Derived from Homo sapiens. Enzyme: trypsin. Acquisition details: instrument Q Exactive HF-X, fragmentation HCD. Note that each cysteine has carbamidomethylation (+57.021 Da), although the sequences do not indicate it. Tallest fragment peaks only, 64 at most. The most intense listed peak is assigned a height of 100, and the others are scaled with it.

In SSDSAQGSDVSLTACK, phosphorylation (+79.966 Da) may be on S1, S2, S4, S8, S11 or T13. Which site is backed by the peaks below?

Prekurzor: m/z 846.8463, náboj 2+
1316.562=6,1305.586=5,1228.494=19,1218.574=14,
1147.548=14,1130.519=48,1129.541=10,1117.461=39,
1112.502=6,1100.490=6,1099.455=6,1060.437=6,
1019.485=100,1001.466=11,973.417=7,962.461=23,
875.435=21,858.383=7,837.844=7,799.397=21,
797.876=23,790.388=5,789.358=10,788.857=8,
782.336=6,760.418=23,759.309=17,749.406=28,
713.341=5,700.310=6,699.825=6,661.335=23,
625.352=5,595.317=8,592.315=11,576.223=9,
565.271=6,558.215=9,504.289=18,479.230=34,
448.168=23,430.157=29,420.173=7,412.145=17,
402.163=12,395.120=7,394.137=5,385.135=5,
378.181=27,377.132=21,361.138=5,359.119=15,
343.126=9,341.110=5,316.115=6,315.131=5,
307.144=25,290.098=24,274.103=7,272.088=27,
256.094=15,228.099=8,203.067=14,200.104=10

The modification is placed on S11, which gives SSDSAQGSDVS[Phospho]LTACK. Looking at y4 at 479.230 and y5 at 592.315, the match is with S11, not with T13. The evidence from y6 at 759.309, y7 at 858.383 and y8 at 973.417 fits S11 and not S8. S11 accounts for b4 at 377.132, b5 at 448.168 and y10 at 1117.461, which S4 cannot do.

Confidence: 98%
Ions assigned: int AQ = 200.104; int SD = 203.067; int DSA-H2O = 256.094; b3-H2O = 272.088; int DSA = 274.103; b3 = 290.098; y2 = 307.144; b4-H2O = 359.119; int SDSA = 361.138; b4 = 377.132; y3 = 378.181; int DSAQ = 402.163; a5 = 420.173; b5-H2O = 430.157; b5 = 448.168; y4 = 479.230; b6-H2O = 558.215; b6 = 576.223; y5 = 592.315; y6-H3PO4 = 661.335; y6 = 759.309; p-H2O 2+ = 837.844; y7 = 858.383; y8-H3PO4 = 875.435; y9-H3PO4 = 962.461; y8 = 973.417; y10-H3PO4 = 1019.485; y9 = 1060.437; y10-H2O = 1099.455; y10 = 1117.461; y11-H3PO4 = 1147.548; y12-H3PO4 = 1218.574; y11-NH3 = 1228.494; y12 = 1316.562